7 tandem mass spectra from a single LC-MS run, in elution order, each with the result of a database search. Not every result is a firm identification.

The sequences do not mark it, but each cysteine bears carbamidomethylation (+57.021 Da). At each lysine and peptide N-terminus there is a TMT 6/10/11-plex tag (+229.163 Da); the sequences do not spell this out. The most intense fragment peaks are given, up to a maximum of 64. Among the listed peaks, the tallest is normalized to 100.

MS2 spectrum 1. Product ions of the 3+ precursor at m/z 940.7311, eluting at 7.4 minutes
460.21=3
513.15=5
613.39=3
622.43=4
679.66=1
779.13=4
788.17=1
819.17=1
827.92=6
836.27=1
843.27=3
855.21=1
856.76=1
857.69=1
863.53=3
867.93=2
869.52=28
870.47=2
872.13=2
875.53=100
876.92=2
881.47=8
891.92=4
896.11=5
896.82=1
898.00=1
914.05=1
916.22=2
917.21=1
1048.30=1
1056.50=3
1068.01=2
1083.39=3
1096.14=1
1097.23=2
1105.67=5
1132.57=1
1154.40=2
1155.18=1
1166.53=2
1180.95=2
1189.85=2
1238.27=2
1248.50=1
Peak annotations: [(513.15, "y2 +HK"), (622.43, "y6^2"), (827.92, "y9^2 +S(+79.97)ED"), (460.21, "b2 +DD"), (1166.53, "b8"), (1154.40, "b15^2"), (779.13, "y9-H3PO4^2"), (1189.85, "y16-H3PO4^2"), (1105.67, "b15-H3PO4^2")]
Ranked matches:
1. DDSHS(+79.97)AEDS(+79.97)EDEKEDHK, 50%
2. DDS(+79.97)HSAEDS(+79.97)EDEKEDHK, 45%
Measured neutral mass: 2819.171 Da

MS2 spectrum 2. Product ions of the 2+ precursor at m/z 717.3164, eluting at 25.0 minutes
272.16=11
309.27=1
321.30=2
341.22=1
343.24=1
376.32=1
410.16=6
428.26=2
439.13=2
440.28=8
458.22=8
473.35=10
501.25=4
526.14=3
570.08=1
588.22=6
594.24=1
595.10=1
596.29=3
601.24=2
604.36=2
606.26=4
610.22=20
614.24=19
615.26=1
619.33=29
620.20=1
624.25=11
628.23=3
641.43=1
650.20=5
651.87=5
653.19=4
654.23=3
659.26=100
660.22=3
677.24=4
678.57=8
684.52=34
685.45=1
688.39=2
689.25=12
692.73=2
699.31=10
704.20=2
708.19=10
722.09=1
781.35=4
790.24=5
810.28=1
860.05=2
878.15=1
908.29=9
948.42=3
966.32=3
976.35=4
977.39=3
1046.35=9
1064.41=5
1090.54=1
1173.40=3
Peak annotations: [(272.16, "y2 +PR"), (439.13, "y3 +S(+79.97)"), (526.14, "y4 +S"), (976.35, "y8"), (458.22, "b2 +LD"), (908.29, "b6"), (341.22, "y3-H3PO4"), (428.26, "y4-H3PO4"), (624.25, "y6-H3PO4"), (440.28, "b2-H2O"), (614.24, "b4-H3PO4"), (1064.41, "b8-H3PO4"), (781.35, "a5"), (708.19, "precursor-H2O^2"), (615.26, "b4-H3PO4 iso1")]
Ranked matches:
1. LDSS(+79.97)PVSS(+79.97)PR, 80%
2. LDS(+79.97)SPVSS(+79.97)PR, 15%
Measured neutral mass: 1432.618 Da

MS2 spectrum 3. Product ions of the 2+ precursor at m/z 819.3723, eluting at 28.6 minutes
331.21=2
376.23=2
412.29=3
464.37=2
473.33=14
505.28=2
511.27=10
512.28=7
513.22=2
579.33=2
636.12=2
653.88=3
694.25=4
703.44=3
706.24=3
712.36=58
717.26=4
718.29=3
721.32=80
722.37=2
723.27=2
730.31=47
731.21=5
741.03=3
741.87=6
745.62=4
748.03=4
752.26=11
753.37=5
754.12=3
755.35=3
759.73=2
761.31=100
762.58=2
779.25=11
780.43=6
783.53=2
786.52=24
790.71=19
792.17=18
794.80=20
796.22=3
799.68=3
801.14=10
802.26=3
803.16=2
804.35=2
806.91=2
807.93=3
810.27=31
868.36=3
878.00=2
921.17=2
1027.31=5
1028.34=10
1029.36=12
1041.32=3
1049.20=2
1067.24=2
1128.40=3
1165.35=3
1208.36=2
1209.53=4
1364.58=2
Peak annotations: [(376.23, "y1 +K"), (473.33, "y2 +P"), (730.31, "y4 +PC"), (1041.32, "y7 +GSS(+79.97)"), (1128.40, "y8 +S"), (1165.35, "b8"), (712.36, "y4-H2O"), (412.29, "b2-H3PO4"), (579.33, "b3-H2O"), (731.21, "y4 iso1")]
Ranked matches:
1. S(+79.97)LSGSS(+79.97)PCPK, 60%
2. S(+79.97)LS(+79.97)GSSPCPK, 20%
3. S(+79.97)LSGS(+79.97)SPCPK, 10%
4. SLS(+79.97)GSS(+79.97)PCPK, 5%
Measured neutral mass: 1636.730 Da

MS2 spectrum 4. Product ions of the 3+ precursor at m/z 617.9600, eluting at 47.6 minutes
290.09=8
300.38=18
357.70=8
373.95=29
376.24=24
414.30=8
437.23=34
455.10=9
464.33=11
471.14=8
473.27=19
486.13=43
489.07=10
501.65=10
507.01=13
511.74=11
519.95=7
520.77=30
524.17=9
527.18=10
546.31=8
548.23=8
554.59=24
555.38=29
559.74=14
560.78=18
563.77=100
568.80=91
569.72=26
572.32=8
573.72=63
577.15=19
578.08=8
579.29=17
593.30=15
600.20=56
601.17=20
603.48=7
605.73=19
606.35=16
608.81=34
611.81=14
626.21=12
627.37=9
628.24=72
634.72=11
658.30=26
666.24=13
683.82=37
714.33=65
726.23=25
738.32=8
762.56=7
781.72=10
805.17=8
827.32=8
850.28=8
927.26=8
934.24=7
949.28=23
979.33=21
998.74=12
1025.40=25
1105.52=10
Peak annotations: [(290.09, "y2 +DR"), (486.13, "y4 +PV"), (600.20, "y5 +N"), (714.33, "y6 +N"), (357.70, "y6^2"), (827.32, "y7 +I"), (414.30, "y7^2"), (563.77, "y10^2 +PSD"), (726.23, "b4"), (1025.40, "b7 +PSD"), (683.82, "b10^2 +INN"), (781.72, "b12^2 +PV"), (628.24, "b4-H3PO4"), (464.33, "b7-H3PO4^2"), (520.77, "b8-H3PO4^2"), (560.78, "b8-H2O^2"), (634.72, "b10-H3PO4^2"), (601.17, "y5 iso1")]
Ranked matches:
1. TES(+79.97)VPSDINNPVDR, 65%
2. T(+79.97)ESVPSDINNPVDR, 30%
Measured neutral mass: 1850.858 Da

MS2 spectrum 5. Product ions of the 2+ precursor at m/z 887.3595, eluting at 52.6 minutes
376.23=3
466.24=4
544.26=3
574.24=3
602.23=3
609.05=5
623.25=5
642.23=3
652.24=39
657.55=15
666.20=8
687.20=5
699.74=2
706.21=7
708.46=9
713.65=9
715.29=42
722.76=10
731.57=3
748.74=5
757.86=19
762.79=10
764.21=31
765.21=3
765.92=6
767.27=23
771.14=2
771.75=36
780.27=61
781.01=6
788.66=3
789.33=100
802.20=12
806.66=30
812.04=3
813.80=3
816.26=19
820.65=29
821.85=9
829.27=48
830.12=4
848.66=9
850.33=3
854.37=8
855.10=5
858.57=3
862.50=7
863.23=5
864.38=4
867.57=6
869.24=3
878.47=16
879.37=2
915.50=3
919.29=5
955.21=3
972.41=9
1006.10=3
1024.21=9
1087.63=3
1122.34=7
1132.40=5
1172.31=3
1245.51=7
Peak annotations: [(642.23, "y5"), (1122.34, "y9"), (466.24, "b2 +VH"), (652.24, "b4 +GE"), (850.33, "b6 +PT"), (1132.40, "b8 +S(+79.97)D"), (1245.51, "b9 +L"), (764.21, "b11^2 +S(+79.97)D"), (544.26, "y5-H3PO4"), (1024.21, "y9-H3PO4"), (919.29, "b7-H3PO4"), (715.29, "b11-H3PO4^2"), (771.75, "b12-H3PO4^2"), (878.47, "precursor-H2O^2")]
Ranked matches:
1. VHGEPTS(+79.97)DLS(+79.97)DID, 80%
2. VHGEPT(+79.97)SDLS(+79.97)DID, 15%
Measured neutral mass: 1772.704 Da

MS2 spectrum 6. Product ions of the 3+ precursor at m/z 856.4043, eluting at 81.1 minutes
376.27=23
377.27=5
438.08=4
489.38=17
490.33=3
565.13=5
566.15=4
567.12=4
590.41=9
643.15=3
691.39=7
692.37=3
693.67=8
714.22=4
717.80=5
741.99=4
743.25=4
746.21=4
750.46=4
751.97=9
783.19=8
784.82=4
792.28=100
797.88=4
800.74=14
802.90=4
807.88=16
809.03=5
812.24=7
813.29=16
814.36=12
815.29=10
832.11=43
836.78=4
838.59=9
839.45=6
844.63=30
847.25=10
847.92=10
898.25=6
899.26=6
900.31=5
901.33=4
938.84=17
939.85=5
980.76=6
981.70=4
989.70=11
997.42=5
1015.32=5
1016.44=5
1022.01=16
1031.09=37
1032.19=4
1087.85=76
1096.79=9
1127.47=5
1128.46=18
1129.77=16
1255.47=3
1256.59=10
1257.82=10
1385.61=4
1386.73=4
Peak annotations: [(376.27, "y1 +K"), (489.38, "y2 +I"), (590.41, "y3 +T"), (797.88, "y11^2"), (746.21, "b4"), (1255.47, "b8"), (800.74, "b11^2 +SEE"), (938.84, "b13^2 +LY"), (989.70, "b14^2 +T"), (751.97, "b11-H3PO4^2"), (792.28, "b11-H2O^2"), (1031.09, "b15-H2O^2"), (1087.85, "b16-H2O^2"), (1096.79, "y7 or b16^2"), (377.27, "y1 iso1"), (490.33, "y2 iso1")]
Ranked matches:
1. EEEELNDS(+79.97)SEELYTTIK, 70%
2. EEEELNDSS(+79.97)EELYTTIK, 20%
Measured neutral mass: 2566.191 Da

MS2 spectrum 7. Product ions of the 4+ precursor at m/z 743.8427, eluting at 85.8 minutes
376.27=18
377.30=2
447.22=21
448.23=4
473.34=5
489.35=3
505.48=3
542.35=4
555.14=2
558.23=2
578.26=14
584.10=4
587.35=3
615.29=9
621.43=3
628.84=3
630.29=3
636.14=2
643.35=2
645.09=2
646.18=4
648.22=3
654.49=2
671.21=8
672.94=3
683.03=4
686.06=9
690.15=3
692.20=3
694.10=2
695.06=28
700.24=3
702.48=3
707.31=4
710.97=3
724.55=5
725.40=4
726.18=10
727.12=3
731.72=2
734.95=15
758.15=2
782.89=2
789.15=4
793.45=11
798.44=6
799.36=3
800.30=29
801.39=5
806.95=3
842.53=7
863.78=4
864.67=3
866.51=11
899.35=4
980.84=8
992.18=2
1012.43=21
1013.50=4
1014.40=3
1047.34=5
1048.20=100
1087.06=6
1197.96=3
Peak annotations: [(376.27, "y1 +K"), (447.22, "y2 +A"), (578.26, "y3 +M"), (707.31, "y4 +E"), (980.84, "y15^2"), (1087.06, "y17^2 +PD"), (542.35, "b3 +AQI"), (800.30, "b5 +EE"), (1012.43, "b7 +PD"), (1197.96, "b19^2"), (377.30, "y1 iso1"), (448.23, "y2 iso1"), (801.39, "b5 iso1"), (1013.50, "b7 iso1")]
Ranked matches:
1. AQIEEPDPPEMETSLDS(+79.97)SEMAK, 40%
2. AQIEEPDPPEMETSLDSS(+79.97)EMAK, 20%
3. AQIEEPDPPEMETS(+79.97)LDSSEMAK, 20%
4. AQIEEPDPPEMET(+79.97)SLDSSEMAK, 10%
Measured neutral mass: 2971.342 Da

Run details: The sample analysed here came from Homo sapiens. Conditions of this sample: strain: HEK293T; material: cells; extract: phosphopeptide enrichment (Fe-NTA); fraction: 2. Digested with trypsin. For these measurements the instrument was Orbitrap Fusion Lumos and fragmentation was done by CID. Expect fragment mass errors of up to 0.5 m/z.